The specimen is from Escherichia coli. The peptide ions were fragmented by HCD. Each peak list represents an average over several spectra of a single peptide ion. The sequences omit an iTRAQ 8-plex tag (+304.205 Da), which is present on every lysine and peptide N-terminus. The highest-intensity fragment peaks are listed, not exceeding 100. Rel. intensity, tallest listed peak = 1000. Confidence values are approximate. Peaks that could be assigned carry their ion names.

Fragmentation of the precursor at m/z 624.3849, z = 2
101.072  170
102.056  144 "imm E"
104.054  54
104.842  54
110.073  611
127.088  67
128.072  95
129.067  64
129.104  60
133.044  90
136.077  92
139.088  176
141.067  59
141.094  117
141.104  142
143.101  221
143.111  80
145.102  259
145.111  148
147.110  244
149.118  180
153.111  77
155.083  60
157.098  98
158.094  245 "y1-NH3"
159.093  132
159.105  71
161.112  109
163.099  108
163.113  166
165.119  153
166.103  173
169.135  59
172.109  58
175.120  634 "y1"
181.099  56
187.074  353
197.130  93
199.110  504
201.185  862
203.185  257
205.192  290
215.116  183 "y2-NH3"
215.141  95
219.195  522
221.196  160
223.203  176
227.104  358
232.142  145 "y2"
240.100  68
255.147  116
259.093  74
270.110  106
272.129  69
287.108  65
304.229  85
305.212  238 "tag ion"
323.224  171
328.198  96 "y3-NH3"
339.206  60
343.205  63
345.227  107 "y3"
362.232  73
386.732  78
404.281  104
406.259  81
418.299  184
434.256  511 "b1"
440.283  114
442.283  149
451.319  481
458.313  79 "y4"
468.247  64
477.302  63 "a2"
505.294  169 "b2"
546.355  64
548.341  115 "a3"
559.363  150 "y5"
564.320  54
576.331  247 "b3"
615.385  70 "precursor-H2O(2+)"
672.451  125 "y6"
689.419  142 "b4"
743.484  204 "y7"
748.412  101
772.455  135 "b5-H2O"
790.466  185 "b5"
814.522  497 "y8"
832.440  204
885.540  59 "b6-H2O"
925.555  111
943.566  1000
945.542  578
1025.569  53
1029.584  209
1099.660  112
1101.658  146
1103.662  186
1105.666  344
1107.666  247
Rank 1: EAALTLLGR
Estimated probability: 99%
PTMs: only the fixed ones | Calculated monoisotopic mass: 1246.7552 Da